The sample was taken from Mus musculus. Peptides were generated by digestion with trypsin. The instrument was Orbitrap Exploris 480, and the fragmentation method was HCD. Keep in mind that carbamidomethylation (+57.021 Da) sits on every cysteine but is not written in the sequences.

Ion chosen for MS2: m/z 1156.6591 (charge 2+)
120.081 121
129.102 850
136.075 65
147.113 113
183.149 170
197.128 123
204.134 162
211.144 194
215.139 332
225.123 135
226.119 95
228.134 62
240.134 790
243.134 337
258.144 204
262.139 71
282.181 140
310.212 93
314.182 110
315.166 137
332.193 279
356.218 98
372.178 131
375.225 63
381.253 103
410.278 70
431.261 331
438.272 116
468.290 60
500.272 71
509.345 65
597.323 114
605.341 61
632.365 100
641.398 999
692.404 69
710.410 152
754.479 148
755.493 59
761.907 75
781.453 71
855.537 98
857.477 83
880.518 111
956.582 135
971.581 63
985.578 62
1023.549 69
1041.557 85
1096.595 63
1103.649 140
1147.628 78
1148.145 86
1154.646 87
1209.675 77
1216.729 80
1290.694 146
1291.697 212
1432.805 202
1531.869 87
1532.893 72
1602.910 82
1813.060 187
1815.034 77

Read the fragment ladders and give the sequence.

Precursor m/z 1156.6591, charge 2+, neutral mass 2311.304 Da.

Stepping through the y ions from the C-terminus, beginning from water plus a proton (19.018):
y1 147.113: +128.095 = K
y2 204.134: +57.021 = G
y3 332.193: +128.059 = Q
y4 431.261: +99.068 = V
y6 641.398: +210.137 = perhaps L/I + P (order unknown)
y7 754.479: +113.081 = L/I
y8 855.537: +101.058 = T
y9 956.582: +101.045 = T
y10 1103.649: +147.067 = F
y11 1216.729: +113.080 = L/I
y13 1432.805: +216.076 = perhaps D + T, or E + S (order unknown)
y14 1531.869: +99.064 = V
y15 1602.910: +71.041 = A
y17 1813.060: +210.150 = perhaps L/I + P (order unknown)
Taking the last y ion from MH+ leaves 499.25 = a gap that this step does not resolve

Reading from the N-terminal end, the b series starts at a proton (1.007):
b2 243.134: +242.127 = perhaps E + L/I, or K + N (order unknown)
b3 372.178: +129.044 = E
b4 500.272: +128.094 = K
b5 597.323: +97.051 = P
b6 710.410: +113.087 = L/I
b7 781.453: +71.043 = A
b8 880.518: +99.065 = V
b10 1096.595: +216.077 = perhaps D + T, or E + S (order unknown)
b11 1209.675: +113.080 = L/I

Putting the steps together: <242.127>EKPLAV<216.077>LFTTL<210.137>VQGK. This is not a full sequence. L is written for L/I.

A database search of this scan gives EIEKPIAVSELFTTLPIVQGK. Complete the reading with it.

242.127 = EI (calculated 242.127)
216.077 = SE (calculated 216.075)
210.137 = PI (calculated 210.137)
Total: 2311.304 Da calculated, 2311.304 Da from the precursor.

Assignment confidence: secure
Marked peaks:
mz,ion
641.398,y6
129.102,y1-H2O
240.134,int EK-H2O
243.134,b2
215.139,a2
431.261,y4
332.193,y3
258.144,int EK
1432.805,y13
211.144,int PI
1813.060,y17
183.149,int PI-CO
204.134,y2
710.410,b6
754.479,y7
1103.649,y10
282.181,int PIA
315.166,y3-NH3
956.582,y9
225.123,b2-H2O
372.178,b3
120.081,Imm-F
438.272,int PIVQ
597.323,b5
147.113,y1
880.518,b8
314.182,y3-H2O
381.253,int PIAV
855.537,y8
310.212,int PIV
1531.869,y14
1148.145,precursor-NH3^2+
1602.910,y15
1216.729,y11
1209.675,b11
500.272,b4
781.453,b7
410.278,int KPIA
692.404,b6-H2O
1096.595,b10
228.134,int VQ
605.341,b11^2+
Probable co-eluting peptide: ELLVDCYKPTEAFISGLLDK/2 at m/z 1156.10, with y2 262.139, b3 356.218, y3 375.225, y6 632.365, y12 1290.694